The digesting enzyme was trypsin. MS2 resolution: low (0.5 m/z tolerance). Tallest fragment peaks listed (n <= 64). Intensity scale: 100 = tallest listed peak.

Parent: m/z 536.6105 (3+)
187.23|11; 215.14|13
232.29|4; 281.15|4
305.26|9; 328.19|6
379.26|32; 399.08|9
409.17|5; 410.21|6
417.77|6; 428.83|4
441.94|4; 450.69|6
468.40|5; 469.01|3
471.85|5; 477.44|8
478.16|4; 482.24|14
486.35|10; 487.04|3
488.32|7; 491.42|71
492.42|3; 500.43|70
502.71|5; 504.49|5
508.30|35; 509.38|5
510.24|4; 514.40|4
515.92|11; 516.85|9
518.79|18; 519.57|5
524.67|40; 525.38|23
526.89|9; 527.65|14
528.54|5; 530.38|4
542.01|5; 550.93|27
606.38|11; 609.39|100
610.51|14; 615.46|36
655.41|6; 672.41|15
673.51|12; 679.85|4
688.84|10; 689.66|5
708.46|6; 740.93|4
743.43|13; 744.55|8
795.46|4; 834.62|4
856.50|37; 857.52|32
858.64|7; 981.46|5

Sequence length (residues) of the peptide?
Residues: 15.

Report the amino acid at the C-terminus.
Arginine (R).

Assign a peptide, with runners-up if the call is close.
GAHYIITGSVTEFGR
Match confidence: 0.99

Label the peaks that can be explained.
609.39 (y5) | 491.42 (b10-H2O++) | 500.43 (b10++) | 615.46 (b12++) | 508.30 (y4) | 379.26 (y3) | 550.93 (b11++) | 610.51 (y5 iso1) | 215.14 (b4++ or y2-NH3) | 606.38 (b12-H2O++) | 688.84 (b13++) | 305.26 (y5++) | 477.44 (y9++) | 655.41 (b6) | 450.69 (b9++) | 509.38 (y4 iso1) | 232.29 (y2)

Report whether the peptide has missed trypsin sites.
It has none.

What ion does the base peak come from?
m/z 609.39 corresponds to y5, i.e. the last 5 residues (TEFGR), charge 1+.

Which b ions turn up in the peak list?
b6, b9, b10, b11, b12 and b13.

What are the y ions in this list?
y2, y3, y4, y5 and y9.